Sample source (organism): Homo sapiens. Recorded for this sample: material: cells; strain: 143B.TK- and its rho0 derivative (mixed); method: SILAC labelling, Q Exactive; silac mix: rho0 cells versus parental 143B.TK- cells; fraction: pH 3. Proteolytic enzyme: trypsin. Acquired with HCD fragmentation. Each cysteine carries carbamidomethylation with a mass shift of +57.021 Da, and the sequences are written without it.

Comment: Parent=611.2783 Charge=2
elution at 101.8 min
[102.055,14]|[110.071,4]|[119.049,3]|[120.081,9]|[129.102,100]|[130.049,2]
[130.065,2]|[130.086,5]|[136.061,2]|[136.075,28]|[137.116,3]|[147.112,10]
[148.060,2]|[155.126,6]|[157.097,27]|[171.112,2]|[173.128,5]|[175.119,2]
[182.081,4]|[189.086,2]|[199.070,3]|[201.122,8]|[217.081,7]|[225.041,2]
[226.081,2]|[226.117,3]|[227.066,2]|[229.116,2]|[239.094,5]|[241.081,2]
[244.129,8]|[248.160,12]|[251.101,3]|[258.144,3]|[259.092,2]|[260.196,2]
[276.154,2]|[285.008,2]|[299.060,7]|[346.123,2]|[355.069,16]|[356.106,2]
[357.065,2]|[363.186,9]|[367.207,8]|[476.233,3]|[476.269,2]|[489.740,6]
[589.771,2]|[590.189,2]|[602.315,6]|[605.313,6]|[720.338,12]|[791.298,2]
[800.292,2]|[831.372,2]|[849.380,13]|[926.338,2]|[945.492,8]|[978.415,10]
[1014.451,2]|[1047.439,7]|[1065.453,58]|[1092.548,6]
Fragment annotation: 147.112 = y1 +K | 248.160 = y2 +T | 363.186 = y3 +D | 476.269 = y4 +L | 605.313 = y5 +E | 720.338 = y6 +D | 849.380 = y7 +E | 978.415 = y8 +E | 1065.453 = y9 +S | 157.097 = b1 +[Carbamyl]-I | 244.129 = b2 +S | 130.086 = y1-NH3 | 831.372 = y7-H2O | 1047.439 = y9-H2O | 226.117 = b2-H2O | 129.102 = a1 | 189.086 = SE-CO internal | 199.070 = SE-H2O internal | 201.122 = LD-CO internal | 217.081 = SE internal | 229.116 = LD internal | 241.081 = EE-H2O internal | 259.092 = EE internal | 346.123 = SEE internal | 102.055 = Imm-E
Candidate peptides:
1) [Carbamyl]-ISEEDELDTK: secure, 99%
Theoretical neutral mass: 1220.5408 Da | From protein: Astrocytic phosphoprotein PEA-15 (PEA15, Q15121) | Taxon: Homo sapiens